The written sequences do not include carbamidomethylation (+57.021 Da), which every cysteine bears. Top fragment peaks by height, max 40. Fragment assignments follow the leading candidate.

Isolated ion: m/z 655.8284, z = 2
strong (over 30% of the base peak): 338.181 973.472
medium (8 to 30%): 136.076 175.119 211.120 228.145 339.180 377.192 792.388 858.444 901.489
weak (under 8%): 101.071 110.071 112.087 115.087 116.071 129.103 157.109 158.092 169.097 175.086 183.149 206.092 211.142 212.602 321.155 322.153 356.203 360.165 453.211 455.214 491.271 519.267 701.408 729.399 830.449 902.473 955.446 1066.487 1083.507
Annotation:
338.181,y2+
973.472,b8+
175.119,y1+
339.180,b3-NH3+
211.120,b2-NH3+
792.388,y6+
136.076,immonium Y
858.444,b7+
228.145,b2+
321.155,y2-NH3+
455.214,int. PIED
519.267,b4+
158.092,y1-NH3+
830.449,a7+
955.446,y7+
183.149,int. PI-CO
1083.507,y8+
112.087,immonium R-NH3
491.271,a4+
729.399,b6+
101.071,immonium Q
453.211,y3+
211.142,int. PI
1066.487,y8-NH3+
356.203,b3+
701.408,a6+
157.109,y1-H2O+
Peptide call: ARQYPIEDYR (prob. 0.99)
PTMs: none
Calculated monoisotopic mass: 1309.6415 Da
Mass error: +0.6 ppm
Order not shown by the fragments: A1-R2, P5-I6

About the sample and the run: Sample: Hyphomicrobium sp. MC8b. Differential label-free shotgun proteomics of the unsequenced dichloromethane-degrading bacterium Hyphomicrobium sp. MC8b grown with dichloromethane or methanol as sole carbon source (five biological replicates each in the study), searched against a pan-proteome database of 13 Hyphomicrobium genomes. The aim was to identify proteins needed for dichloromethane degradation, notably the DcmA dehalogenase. Recorded for this sample: strain: MC8b; material: cells; medium: mineral minimal medium; time: exponential phase; genome: PRJEB40967. The sample was digested using trypsin. Measurements were performed with Q Exactive HF as the instrument.